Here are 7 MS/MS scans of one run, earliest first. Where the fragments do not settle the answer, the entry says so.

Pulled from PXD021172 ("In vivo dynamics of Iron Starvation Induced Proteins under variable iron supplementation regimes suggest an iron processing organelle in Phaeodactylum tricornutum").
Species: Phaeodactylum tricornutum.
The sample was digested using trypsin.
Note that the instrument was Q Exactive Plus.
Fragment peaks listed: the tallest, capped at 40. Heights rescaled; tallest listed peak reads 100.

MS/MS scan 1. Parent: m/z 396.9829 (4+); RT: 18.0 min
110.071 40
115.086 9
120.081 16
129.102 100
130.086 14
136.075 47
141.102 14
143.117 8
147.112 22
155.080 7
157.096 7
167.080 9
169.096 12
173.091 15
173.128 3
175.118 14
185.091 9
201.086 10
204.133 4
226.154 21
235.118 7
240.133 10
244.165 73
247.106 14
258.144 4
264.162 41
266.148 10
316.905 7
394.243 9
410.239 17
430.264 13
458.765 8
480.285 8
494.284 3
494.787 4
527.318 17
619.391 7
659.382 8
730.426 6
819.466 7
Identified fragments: y1-18 at 129.102, y1-17 at 130.086, y1 at 147.112, a2 at 173.091, b2 at 201.086, y2-18 at 226.154, APA internal at 240.133, y2 at 244.165, y5^2 at 264.162, PPA internal at 266.148, KPPA internal at 394.243, b8^2 at 410.239, y4 at 430.264, b9^2 at 458.765, b10^2 at 494.284, b10^2 isotope at 494.787, y5 at 527.318, b7-18 at 730.426, b8 at 819.466
Call: AEKPKPPAPAAPSVPK - 75% / something unlisted - 25%

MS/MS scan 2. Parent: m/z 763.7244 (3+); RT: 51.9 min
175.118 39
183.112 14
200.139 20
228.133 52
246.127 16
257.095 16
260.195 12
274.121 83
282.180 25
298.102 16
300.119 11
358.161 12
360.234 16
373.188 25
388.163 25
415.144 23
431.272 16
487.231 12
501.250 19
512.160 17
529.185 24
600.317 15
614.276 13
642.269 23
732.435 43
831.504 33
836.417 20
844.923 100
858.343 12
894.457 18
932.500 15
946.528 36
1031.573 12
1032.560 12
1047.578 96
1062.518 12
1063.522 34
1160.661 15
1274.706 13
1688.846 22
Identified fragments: y1 at 175.118, VQ-28 internal at 200.139, VQ internal at 228.133, a2 at 246.127, b2 at 274.121, PSD internal at 300.119, y3 at 360.234, b3 at 373.188, C[Carbamidomethyl]VQ internal at 388.163, PSDD internal at 415.144, y4 at 431.272, C[Carbamidomethyl]VQV internal at 487.231, b4 at 501.250, PSDDN internal at 529.185, b5 at 600.317, PSDDNI internal at 642.269, y7 at 732.435, y8 at 831.504, y16-17^2 at 836.417, y16^2 at 844.923, y17^2 at 894.457, y9 at 946.528, y10 at 1047.578, y11 at 1160.661, y12 at 1274.706, y16 at 1688.846
Call: LC[Carbamidomethyl]VQVPSDDNITDVSTLAGKR picked at isotope +1 - 99%

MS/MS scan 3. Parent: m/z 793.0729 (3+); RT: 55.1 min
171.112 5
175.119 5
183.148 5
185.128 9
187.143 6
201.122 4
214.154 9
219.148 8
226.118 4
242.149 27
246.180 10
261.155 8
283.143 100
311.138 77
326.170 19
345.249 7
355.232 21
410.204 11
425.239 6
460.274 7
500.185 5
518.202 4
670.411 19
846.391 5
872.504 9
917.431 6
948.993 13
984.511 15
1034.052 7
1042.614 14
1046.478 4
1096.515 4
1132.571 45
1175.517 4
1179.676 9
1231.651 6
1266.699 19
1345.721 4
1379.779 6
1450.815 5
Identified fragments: VA internal at 171.112, AI internal at 185.128, IS internal at 201.122, y2 at 246.180, a2 at 283.143, b2 at 311.138, PID internal at 326.170, y3 at 345.249, b3 at 410.204, PIDV internal at 425.239, y4 at 460.274, y6 at 670.411, y8 at 872.504, y19^2 at 948.993, y20^2 at 984.511, y21^2 at 1034.052, y10 at 1042.614, y11 at 1179.676, y12 at 1266.699, y13 at 1379.779, y14 at 1450.815
Call: YFVAGGTC[Carbamidomethyl]AAISHGITTPIDVVK - 90%

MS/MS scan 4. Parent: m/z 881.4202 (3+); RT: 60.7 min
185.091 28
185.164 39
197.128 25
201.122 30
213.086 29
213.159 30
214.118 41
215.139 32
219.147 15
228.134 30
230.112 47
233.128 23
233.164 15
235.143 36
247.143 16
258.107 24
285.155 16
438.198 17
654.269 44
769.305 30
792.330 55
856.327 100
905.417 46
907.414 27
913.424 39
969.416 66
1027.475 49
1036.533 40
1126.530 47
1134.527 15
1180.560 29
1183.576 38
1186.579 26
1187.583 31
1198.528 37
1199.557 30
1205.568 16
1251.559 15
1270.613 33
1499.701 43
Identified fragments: b2 at 214.118, IGG internal at 228.134, b3 at 285.155, y4 at 438.198, y6 at 654.269, y7 at 769.305, y8-64 at 792.330, y8 at 856.327, y9-64 at 905.417, b8 at 913.424, y9 at 969.416, b10 at 1027.475, b11 at 1126.530, y11-64 at 1134.527, y11 at 1198.528, y23-18^2 at 1205.568, y12-18 at 1251.559
Call: VNAEEQEIGGVFVATQLSDTDM[Oxidation]GSK picked at isotope +1 - 90%

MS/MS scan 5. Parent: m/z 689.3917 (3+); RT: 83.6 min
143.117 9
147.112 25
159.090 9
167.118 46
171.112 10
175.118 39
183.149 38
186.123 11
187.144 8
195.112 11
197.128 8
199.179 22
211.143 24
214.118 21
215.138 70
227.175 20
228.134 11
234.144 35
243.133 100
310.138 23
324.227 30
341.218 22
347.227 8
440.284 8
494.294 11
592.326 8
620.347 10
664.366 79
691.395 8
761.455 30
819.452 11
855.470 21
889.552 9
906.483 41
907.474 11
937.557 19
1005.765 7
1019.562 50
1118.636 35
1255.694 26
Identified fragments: GL-28 internal at 143.117, GL internal at 171.112, y1 at 175.118, IP-28 internal at 183.149, IL-28 internal at 199.179, IP internal at 211.143, a2 at 215.138, IL internal at 227.175, b2 at 243.133, IPI internal at 324.227, PILMH internal at 592.326, y5 at 620.347, PILMHV internal at 691.395, y7 at 819.452, y15^2 at 855.470, y8 at 906.483, y9 at 1019.562, y10 at 1118.636, y11 at 1255.694
Call: IEIPILMHVISAQFGLQR picked at isotope +1 - 99%

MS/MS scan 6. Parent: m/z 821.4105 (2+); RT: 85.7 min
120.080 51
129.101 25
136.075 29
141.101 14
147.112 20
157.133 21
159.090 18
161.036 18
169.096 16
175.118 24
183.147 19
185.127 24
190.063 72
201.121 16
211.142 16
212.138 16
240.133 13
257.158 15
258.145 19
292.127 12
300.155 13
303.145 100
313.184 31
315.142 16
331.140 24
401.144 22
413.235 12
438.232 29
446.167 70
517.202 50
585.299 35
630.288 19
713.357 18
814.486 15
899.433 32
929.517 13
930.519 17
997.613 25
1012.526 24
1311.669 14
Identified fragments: immonium F at 120.080, y1-18 at 129.101, immonium Y at 136.075, y1 at 147.112, AL-28 internal at 157.133, immonium W at 159.090, AL internal at 185.127, a1 at 190.063, y2-18 at 257.158, y2-17 at 258.145, YQ internal at 292.127, LDA internal at 300.155, a2 at 303.145, WQ internal at 315.142, b2 at 331.140, LDAL internal at 413.235, y3 at 438.232, b3 at 446.167, b4 at 517.202, y4 at 585.299, b5 at 630.288, y5 at 713.357, y6 at 899.433, y7 at 1012.526, y10 at 1311.669
Call: [Carbamidomethyl]-C[Carbamidomethyl]LDALLWQFYQK - 75% / something unlisted - 25%

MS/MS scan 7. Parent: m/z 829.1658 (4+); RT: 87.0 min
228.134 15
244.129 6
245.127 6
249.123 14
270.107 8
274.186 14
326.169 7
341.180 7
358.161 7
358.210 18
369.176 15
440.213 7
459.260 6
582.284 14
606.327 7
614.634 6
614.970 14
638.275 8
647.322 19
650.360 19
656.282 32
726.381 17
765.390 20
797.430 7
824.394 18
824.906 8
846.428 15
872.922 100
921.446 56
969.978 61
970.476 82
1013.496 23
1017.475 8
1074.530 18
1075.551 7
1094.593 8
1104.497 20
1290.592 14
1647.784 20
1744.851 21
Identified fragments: GVA internal at 228.134, FP internal at 245.127, b2 at 249.123, PDG internal at 270.107, DIP internal at 326.169, FPL internal at 358.210, PDGV internal at 369.176, PDGVA internal at 440.213, b4 at 459.260, y14^3 at 582.284, b5 at 606.327, y15^3 at 614.634, y15^3 isotope at 614.970, y5 at 650.360, y6 at 765.390, y13^2 at 824.394, y14^2 at 872.922, y15^2 at 921.446, y16^2 at 969.978, y16^2 isotope at 970.476, y8 at 1017.475, y9 at 1104.497, y10 at 1290.592, y13 at 1647.784, y14 at 1744.851
Call: TFPLFPDGVATDIPPPPFLWSHDDQYLAR picked at isotope +1 - 90%